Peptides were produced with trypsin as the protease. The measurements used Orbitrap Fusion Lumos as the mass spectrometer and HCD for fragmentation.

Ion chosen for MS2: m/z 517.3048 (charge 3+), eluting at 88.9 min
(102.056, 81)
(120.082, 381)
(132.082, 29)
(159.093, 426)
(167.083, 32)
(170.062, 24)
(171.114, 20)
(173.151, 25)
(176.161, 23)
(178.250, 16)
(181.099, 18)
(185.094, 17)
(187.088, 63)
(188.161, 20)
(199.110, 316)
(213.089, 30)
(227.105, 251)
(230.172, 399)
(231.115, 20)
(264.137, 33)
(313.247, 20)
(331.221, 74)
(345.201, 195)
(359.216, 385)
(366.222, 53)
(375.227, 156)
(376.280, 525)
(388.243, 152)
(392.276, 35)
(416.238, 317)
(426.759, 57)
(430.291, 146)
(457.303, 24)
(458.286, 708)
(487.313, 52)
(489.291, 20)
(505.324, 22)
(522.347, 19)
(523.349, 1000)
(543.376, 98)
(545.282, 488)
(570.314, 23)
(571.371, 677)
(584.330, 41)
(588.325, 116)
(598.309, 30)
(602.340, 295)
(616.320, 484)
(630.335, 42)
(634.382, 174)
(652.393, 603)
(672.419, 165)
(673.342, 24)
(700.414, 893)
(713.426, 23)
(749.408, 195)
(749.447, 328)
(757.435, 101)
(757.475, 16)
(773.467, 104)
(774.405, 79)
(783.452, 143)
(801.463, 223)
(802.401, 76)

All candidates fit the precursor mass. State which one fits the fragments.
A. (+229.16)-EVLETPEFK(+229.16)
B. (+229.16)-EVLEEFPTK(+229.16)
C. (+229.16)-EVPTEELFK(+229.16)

Which one? A, (+229.16)-EVLETPEFK(+229.16). Matched b and y ions per candidate: 10 for A, 5 for B and 4 for C.

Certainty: 99%
Annotated peaks: 102.06 = immonium E | 120.08 = immonium F | 171.11 = internal-TP-CO | 181.10 = internal-TP-H2O | 199.11 = internal-TP | 227.11 = internal-PE | 230.17 = tag ion | 331.22 = a1 | 359.22 = b1 | 366.22 = y4-H2O^2 | 375.23 = y4^2 | 376.28 = y1 | 430.29 = a2 | 458.29 = b2 | 523.35 = y2 | 543.38 = a3 | 571.37 = b3 | 634.38 = y3-H2O | 652.39 = y3 | 672.42 = a4 | 700.41 = b4 | 749.45 = y4 | 773.47 = a5 | 783.45 = b5-H2O | 801.46 = b5